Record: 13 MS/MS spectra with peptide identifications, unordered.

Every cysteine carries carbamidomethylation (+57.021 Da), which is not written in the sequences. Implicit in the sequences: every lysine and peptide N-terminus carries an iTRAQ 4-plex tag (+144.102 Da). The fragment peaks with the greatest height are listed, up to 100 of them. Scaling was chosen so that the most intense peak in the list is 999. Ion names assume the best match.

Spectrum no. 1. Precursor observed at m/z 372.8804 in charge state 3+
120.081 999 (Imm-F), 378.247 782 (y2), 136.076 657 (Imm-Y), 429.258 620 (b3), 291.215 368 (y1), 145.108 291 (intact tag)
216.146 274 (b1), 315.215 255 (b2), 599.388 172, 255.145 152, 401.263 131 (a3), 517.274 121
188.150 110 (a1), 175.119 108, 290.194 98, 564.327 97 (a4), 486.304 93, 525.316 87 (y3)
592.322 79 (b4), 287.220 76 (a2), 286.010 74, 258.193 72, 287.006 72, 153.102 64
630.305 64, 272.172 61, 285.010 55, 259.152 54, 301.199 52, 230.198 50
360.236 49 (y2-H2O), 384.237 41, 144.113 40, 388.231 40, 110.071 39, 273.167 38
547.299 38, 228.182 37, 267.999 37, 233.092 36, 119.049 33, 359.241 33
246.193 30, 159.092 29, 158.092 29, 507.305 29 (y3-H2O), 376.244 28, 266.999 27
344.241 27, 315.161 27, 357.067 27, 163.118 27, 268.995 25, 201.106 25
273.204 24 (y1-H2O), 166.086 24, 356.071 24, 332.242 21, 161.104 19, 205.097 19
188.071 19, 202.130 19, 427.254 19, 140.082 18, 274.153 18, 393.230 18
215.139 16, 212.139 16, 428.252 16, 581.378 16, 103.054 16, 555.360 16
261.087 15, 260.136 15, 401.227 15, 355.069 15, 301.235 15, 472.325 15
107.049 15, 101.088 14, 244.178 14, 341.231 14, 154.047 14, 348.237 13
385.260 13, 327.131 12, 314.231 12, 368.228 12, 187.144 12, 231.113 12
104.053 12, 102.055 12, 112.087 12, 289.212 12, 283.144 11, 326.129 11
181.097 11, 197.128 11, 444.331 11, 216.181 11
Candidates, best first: {"AVNYFSK": "98%"}
Formula: C47[13C]6H81N11[15N]2O13
Backbone bonds with an ion: 6 of 6
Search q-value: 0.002
Stretches of unproven order: none

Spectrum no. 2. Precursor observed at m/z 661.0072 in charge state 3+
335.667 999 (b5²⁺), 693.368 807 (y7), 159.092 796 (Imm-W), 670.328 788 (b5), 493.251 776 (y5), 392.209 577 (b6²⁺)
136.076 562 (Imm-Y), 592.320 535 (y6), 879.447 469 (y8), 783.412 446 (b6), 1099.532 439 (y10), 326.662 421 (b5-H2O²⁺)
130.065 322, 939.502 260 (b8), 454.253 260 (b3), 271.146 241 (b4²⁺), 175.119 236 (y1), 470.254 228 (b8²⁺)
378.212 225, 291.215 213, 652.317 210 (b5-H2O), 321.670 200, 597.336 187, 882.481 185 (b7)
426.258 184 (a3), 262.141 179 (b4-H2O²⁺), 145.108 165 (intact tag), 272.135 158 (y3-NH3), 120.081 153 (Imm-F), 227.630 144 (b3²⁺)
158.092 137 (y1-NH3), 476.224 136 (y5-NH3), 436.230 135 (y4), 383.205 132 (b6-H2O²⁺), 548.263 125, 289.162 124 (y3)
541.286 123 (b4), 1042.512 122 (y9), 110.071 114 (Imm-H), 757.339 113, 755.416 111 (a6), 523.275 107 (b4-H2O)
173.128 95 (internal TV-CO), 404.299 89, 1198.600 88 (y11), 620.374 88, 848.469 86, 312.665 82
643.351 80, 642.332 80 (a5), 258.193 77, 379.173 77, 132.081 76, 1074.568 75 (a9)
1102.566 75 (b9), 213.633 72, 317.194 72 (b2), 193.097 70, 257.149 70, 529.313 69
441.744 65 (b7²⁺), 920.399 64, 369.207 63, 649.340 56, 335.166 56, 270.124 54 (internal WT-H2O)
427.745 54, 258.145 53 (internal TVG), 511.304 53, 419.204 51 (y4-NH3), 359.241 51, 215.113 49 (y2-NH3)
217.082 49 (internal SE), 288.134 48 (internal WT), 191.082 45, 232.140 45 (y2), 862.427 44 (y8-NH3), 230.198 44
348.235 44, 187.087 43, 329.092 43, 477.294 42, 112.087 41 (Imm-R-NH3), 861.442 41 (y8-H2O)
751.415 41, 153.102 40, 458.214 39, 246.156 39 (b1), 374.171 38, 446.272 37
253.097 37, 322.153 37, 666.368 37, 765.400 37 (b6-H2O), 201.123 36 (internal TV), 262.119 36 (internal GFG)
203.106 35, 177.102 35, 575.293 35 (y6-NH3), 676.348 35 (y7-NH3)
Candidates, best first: {"TAHSELVGYWTVGFGGR": "99%"}
Formula: C88[13C]3H133N24[15N]O25
Backbone bonds with an ion: 16 of 16
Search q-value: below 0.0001
Source protein: Nipsnap homolog 3A (Nipsnap3a, B1AWZ3)
Stretches of unproven order: none

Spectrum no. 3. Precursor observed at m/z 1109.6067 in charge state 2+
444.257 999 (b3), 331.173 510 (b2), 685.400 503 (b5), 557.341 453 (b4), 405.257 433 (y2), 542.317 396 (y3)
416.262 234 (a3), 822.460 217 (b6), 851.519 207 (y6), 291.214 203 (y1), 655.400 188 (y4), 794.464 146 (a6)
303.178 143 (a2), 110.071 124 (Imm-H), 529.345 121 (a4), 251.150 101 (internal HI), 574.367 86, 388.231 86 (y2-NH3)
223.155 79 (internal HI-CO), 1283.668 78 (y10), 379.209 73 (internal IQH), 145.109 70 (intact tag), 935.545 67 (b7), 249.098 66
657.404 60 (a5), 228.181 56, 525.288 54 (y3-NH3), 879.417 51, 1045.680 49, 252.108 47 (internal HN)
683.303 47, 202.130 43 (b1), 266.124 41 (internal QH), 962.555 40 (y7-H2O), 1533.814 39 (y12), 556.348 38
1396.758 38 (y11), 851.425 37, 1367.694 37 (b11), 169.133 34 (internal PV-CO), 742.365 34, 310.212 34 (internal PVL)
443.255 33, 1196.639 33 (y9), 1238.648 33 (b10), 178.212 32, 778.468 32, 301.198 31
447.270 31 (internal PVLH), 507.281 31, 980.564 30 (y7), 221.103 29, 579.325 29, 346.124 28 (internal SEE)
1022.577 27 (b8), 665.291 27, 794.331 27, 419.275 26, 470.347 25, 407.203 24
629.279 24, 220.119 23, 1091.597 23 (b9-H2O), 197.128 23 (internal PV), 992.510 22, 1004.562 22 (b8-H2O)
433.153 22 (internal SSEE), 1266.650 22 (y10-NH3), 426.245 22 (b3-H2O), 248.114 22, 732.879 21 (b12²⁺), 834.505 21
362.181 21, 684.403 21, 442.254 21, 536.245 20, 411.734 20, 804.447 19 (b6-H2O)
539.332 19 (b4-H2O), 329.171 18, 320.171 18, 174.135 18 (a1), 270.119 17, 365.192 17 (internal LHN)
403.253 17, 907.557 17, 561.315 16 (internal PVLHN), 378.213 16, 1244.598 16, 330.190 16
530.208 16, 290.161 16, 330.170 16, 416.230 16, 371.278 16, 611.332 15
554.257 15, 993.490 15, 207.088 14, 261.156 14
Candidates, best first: {"GELIQHISSEEPVLHNK": "99%"}
Formula: C92[13C]6H160N26[15N]2O30
Backbone bonds with an ion: 15 of 16
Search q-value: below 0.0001
Source protein: L-lactate dehydrogenase (Ldhal6b, Q8BVP2)
Stretches of unproven order: S9-E10

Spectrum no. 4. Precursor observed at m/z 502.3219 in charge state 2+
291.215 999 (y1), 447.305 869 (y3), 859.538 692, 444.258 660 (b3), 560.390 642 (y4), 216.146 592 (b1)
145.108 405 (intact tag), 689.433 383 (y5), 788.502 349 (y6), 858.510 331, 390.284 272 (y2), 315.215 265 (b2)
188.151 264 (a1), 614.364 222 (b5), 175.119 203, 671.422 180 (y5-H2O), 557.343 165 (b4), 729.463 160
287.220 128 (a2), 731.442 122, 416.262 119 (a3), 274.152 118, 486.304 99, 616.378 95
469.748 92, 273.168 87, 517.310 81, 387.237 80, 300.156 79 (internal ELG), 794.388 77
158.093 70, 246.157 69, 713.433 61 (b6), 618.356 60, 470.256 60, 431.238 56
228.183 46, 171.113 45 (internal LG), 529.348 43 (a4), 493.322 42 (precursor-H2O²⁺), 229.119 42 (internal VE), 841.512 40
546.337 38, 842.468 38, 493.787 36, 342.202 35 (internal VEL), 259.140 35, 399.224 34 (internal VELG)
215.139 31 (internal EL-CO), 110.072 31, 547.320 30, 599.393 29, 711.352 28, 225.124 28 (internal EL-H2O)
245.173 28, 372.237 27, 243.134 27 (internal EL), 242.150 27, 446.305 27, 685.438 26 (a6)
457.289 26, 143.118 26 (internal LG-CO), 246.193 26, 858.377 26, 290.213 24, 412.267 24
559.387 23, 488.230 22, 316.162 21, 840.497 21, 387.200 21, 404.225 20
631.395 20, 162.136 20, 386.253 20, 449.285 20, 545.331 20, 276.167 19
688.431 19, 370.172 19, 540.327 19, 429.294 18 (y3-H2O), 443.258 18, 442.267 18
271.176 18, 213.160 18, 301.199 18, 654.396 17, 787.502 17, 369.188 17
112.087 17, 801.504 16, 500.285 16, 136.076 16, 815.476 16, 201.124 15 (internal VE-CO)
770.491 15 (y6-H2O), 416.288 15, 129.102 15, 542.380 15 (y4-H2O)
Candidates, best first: {"AVELGVK": "99%"}
Formula: C40[13C]6H82N10[15N]2O12
Backbone bonds with an ion: 6 of 6
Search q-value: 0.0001
Stretches of unproven order: none

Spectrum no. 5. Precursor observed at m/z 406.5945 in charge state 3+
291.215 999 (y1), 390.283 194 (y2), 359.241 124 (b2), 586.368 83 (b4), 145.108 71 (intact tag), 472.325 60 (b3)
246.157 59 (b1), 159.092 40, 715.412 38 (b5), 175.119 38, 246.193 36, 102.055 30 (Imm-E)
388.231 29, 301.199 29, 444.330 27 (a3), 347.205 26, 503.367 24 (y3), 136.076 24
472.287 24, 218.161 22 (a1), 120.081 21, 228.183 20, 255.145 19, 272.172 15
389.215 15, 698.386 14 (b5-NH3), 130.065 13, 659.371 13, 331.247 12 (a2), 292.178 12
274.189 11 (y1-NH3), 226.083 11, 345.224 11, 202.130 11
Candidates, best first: {"TLINELVK": "99%"}
Formula: C50[13C]6H100N12[15N]2O15
Backbone bonds with an ion: 7 of 7
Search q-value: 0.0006
Source protein: Cytoplasmic dynein 1 heavy chain 1 (Dync1h1, Q9JHU4)
Stretches of unproven order: none

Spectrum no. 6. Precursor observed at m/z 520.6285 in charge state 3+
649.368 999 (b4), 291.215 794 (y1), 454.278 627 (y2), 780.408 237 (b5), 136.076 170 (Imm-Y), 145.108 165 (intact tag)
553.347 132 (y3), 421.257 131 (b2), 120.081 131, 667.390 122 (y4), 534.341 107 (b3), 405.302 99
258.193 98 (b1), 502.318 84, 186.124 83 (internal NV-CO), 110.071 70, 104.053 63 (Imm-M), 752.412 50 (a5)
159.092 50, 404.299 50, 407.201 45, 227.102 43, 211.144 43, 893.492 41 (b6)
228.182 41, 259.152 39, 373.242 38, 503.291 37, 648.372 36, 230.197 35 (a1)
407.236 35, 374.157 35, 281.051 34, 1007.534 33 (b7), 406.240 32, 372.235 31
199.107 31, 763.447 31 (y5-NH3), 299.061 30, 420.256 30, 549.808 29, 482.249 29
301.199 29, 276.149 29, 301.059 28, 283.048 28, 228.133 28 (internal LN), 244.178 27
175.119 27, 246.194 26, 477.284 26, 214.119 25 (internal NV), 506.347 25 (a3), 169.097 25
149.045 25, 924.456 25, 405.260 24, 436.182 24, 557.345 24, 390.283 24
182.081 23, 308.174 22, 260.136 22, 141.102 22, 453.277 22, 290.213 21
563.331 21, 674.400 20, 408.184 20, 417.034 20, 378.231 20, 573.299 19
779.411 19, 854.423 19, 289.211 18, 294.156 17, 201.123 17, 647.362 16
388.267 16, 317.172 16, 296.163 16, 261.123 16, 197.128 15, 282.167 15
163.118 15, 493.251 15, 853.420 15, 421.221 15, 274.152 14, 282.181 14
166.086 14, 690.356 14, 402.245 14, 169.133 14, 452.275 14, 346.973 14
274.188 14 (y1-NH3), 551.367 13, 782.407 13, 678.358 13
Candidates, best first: {"IYLDMLNVYK": "99%"}
Formula: C68[13C]6H118N14[15N]2O18S
Backbone bonds with an ion: 9 of 9
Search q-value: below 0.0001
Source protein: Exportin-1 (Xpo1, Q6P5F9)
Stretches of unproven order: none

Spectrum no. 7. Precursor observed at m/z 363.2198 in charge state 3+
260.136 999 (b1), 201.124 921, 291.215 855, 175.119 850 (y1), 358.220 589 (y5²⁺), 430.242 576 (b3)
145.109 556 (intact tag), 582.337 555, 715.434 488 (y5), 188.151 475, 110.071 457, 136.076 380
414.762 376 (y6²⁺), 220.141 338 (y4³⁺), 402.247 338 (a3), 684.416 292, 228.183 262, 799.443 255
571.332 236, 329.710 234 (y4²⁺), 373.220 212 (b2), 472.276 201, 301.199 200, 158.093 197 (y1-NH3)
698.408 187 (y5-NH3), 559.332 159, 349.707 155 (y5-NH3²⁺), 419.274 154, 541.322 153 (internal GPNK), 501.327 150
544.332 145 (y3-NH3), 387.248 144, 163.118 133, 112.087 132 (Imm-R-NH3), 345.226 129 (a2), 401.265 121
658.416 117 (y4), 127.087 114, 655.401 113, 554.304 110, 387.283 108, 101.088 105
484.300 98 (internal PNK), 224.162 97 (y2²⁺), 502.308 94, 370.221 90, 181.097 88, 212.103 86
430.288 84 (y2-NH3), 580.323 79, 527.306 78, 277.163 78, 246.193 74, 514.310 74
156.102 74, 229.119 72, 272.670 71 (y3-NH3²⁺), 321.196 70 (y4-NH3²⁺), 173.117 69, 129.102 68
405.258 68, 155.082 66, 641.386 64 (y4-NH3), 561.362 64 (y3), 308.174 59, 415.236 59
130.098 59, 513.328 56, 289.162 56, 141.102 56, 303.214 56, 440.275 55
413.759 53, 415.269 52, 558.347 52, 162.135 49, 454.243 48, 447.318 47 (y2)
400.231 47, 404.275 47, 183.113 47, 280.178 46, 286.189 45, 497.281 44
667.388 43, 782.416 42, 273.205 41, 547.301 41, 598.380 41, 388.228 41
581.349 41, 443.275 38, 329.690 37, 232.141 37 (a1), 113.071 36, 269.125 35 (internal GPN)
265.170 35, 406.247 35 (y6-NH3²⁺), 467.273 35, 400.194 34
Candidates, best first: {"DIGPNKR": "99%"}
Formula: C41[13C]6H82N14[15N]2O13
Backbone bonds with an ion: 6 of 6
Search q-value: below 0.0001
Stretches of unproven order: none

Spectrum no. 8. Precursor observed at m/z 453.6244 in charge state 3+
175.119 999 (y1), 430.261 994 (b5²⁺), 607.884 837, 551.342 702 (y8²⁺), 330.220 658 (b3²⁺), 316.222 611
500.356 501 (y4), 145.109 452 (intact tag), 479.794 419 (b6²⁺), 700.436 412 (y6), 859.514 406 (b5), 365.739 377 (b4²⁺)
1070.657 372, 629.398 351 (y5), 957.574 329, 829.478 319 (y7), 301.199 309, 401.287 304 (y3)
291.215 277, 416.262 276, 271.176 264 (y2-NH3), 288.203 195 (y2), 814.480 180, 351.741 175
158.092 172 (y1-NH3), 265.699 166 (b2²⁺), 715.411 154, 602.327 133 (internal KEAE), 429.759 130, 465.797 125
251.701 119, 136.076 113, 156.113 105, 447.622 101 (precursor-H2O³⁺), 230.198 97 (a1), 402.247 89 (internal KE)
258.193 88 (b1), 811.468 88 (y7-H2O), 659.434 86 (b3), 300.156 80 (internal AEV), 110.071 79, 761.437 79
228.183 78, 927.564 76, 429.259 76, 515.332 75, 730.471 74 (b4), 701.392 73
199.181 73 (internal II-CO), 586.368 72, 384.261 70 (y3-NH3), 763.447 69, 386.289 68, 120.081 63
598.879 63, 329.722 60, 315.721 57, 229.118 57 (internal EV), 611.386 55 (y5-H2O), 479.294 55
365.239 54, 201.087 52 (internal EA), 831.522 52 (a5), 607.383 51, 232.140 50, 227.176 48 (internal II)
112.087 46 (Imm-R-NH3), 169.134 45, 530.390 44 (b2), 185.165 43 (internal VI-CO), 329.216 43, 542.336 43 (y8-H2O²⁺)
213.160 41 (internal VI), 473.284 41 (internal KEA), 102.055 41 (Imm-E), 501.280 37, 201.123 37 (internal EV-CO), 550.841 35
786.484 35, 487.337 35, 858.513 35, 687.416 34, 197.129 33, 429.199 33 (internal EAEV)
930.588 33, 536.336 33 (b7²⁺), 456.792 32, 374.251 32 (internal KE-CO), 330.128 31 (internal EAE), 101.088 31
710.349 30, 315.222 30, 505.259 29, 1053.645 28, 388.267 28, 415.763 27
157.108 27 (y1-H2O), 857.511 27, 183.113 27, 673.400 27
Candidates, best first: {"IKEAEVIIR": "99%"}
Formula: C56[13C]6H111N15[15N]2O16
Backbone bonds with an ion: 8 of 8
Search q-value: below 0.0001
Stretches of unproven order: none

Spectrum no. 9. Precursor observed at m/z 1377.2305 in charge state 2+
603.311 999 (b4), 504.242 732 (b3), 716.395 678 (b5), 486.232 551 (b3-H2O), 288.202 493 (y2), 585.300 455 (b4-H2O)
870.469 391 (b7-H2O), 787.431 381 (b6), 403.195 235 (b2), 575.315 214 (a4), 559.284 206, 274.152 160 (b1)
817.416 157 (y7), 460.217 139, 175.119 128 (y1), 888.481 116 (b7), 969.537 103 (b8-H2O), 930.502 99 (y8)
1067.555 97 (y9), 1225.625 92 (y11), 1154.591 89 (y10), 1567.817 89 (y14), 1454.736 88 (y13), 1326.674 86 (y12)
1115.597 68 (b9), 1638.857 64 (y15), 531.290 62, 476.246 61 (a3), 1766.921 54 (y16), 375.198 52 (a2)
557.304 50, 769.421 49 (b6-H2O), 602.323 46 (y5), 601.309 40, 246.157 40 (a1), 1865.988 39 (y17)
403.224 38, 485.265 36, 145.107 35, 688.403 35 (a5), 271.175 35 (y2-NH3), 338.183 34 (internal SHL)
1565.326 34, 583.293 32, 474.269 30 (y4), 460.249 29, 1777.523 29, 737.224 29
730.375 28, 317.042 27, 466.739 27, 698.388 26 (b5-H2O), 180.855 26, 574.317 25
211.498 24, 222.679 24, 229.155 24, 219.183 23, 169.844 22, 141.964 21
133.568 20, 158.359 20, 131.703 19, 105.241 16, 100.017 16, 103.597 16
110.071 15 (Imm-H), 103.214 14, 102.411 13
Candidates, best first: {"EETVLATVQALQTASHLSQQADLR": "99%"}
Formula: C114[13C]3H197N34[15N]O41
Backbone bonds with an ion: 21 of 23
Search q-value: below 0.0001
Source protein: Dolichyl-diphosphooligosaccharide--protein glycosyltransferase subunit 2 (Rpn2, Q9DBG6)
Stretches of unproven order: S18-Q19, A21-D22

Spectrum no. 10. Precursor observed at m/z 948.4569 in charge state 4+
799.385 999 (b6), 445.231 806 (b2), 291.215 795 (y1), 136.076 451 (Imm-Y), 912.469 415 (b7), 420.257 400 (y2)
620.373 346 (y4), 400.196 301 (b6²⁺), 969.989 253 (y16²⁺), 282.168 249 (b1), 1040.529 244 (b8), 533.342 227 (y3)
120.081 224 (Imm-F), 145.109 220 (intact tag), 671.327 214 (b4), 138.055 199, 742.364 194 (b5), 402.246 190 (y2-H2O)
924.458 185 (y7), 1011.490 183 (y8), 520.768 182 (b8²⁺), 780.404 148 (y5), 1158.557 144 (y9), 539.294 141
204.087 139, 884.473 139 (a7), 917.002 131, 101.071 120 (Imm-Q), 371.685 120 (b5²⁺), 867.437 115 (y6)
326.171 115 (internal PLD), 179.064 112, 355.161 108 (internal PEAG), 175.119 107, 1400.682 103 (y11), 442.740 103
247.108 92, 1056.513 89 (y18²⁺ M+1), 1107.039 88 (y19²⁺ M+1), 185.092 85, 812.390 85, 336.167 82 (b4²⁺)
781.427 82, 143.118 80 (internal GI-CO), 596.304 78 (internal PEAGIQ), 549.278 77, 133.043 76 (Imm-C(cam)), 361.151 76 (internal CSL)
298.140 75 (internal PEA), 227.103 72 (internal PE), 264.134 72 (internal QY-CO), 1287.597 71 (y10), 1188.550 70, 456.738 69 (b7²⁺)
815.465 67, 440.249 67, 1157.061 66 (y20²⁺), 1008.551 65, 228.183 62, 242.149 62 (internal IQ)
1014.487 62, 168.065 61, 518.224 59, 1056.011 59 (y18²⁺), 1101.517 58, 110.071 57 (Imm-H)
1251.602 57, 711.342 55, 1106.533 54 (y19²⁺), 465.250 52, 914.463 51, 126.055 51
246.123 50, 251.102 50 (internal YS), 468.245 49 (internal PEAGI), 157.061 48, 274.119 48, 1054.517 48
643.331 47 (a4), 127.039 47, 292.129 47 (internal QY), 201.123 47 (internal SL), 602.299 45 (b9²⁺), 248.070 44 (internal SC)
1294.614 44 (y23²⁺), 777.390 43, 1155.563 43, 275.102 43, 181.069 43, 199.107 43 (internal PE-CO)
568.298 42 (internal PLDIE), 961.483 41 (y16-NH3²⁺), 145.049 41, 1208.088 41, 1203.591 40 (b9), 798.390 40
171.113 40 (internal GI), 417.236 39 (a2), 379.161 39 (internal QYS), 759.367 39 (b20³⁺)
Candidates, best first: {"HYPEAGIQYSSTTTGDGRPLDIEFSGSCSLEK": "99%"}
Formula: C158[13C]6H252N42[15N]2O57S
Backbone bonds with an ion: 24 of 31
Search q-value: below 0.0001
Source protein: NADH dehydrogenase [ubiquinone] 1 alpha subcomplex subunit 10, mitochondrial (Ndufa10, Q99LC3)
Stretches of unproven order: P3-E4, S10-T12, G15-D16, G17-L20

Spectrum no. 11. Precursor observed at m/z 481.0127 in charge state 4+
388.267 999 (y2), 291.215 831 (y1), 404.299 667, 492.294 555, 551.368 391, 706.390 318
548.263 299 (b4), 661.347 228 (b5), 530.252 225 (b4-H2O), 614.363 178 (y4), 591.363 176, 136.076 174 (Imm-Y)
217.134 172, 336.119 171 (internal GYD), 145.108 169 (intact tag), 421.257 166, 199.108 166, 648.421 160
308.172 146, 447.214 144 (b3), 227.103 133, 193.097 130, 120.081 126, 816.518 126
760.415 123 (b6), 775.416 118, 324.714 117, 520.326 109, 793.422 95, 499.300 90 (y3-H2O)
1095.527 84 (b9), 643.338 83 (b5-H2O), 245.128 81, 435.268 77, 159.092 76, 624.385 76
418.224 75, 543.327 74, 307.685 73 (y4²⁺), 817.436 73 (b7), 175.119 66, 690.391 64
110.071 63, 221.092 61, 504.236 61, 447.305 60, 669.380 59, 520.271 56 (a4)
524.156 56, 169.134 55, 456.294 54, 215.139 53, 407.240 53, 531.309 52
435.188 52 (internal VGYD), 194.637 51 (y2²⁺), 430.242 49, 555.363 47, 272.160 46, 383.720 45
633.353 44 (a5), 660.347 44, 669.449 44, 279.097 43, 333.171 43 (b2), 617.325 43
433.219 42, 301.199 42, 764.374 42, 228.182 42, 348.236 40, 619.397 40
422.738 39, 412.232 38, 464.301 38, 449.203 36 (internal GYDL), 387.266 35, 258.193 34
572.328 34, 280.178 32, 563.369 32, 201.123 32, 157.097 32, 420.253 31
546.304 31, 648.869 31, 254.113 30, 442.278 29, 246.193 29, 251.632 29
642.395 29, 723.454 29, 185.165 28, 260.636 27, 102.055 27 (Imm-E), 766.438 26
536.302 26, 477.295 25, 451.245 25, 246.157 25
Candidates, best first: {"GMNTLVGYDLVPEPK": "99%"}
Formula: C81[13C]6H141N19[15N]2O25S
Backbone bonds with an ion: 10 of 14
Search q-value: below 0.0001
Source protein: Cytochrome c oxidase subunit 5A, mitochondrial (Cox5a, P12787)
Stretches of unproven order: G1-M2, Y8-D9, L10-V11, P12-E13

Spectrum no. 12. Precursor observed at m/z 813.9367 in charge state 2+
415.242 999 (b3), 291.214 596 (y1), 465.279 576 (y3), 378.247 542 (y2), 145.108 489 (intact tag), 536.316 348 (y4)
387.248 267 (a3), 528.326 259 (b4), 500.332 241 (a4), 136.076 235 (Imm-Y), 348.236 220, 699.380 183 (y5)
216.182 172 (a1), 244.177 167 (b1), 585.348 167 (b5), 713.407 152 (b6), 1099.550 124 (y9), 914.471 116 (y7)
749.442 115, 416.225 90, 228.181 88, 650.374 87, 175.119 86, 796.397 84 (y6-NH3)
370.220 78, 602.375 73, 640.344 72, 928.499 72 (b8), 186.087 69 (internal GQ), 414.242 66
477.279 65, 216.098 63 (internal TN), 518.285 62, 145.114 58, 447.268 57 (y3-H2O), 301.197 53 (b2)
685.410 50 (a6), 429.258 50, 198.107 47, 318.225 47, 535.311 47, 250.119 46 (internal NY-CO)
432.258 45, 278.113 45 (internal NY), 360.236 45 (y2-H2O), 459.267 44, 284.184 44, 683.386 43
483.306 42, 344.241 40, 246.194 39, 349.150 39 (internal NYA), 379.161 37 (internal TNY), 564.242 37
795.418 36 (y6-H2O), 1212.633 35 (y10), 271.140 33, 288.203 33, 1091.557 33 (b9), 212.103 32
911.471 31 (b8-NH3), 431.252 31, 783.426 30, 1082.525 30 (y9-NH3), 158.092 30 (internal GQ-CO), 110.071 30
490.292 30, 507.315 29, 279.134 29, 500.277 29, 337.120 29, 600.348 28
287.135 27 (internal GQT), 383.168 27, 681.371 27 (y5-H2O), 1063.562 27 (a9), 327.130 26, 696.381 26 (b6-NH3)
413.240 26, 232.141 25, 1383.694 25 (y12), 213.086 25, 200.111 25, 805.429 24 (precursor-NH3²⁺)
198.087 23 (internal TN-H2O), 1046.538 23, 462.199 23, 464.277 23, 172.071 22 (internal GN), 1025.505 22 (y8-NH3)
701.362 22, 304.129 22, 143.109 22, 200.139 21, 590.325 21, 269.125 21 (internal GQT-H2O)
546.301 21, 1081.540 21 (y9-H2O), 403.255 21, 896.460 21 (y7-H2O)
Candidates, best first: {"VGNIGQTNYASSK": "99%"}
Formula: C64[13C]6H115N19[15N]2O23
Backbone bonds with an ion: 11 of 12
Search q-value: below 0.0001
Source protein: (3R)-3-hydroxyacyl-CoA dehydrogenase (Hsd17b8, P50171)
Stretches of unproven order: T7-N8

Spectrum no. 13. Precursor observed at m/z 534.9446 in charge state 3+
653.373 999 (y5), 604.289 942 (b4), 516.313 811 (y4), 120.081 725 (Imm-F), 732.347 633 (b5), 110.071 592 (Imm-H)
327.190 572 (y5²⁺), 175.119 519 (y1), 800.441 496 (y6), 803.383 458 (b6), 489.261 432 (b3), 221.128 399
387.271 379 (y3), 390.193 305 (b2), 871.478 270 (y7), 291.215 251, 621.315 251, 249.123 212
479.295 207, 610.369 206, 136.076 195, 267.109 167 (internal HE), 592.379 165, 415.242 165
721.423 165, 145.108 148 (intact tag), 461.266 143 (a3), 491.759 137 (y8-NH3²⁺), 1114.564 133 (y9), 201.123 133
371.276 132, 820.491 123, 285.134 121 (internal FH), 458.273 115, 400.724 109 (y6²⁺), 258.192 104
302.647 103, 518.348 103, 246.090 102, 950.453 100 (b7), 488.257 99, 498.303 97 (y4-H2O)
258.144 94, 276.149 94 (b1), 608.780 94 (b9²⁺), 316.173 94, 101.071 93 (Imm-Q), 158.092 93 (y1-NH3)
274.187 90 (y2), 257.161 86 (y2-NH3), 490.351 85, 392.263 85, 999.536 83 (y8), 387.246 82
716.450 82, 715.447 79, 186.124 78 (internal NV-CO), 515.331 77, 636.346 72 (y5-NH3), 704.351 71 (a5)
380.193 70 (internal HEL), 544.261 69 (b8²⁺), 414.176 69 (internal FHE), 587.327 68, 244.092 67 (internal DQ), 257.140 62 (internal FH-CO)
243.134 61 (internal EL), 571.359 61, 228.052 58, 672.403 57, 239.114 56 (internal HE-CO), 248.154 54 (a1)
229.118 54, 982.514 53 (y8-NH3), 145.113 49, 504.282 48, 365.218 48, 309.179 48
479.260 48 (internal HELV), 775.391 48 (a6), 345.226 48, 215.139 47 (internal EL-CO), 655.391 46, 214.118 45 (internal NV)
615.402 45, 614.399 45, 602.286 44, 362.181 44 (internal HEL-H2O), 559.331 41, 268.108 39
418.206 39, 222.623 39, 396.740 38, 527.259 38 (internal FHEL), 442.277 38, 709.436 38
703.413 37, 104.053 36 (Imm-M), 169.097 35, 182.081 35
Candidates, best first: {"MNVDQAFHELVR": "99%"}
Formula: C67[13C]3H111N20[15N]O20S
Backbone bonds with an ion: 11 of 11
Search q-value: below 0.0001
Source protein: Ras-related protein R-Ras2 (Rras2, P62071)
Stretches of unproven order: none

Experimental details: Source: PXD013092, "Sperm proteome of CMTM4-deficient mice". Sample: Mus musculus. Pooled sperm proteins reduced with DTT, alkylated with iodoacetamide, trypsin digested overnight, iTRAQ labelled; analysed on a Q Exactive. Experimental condition: material: sperm; itraq mix: Cmtm4 knockout and wild type. The peptides result from digestion with trypsin. Recorded on Q Exactive.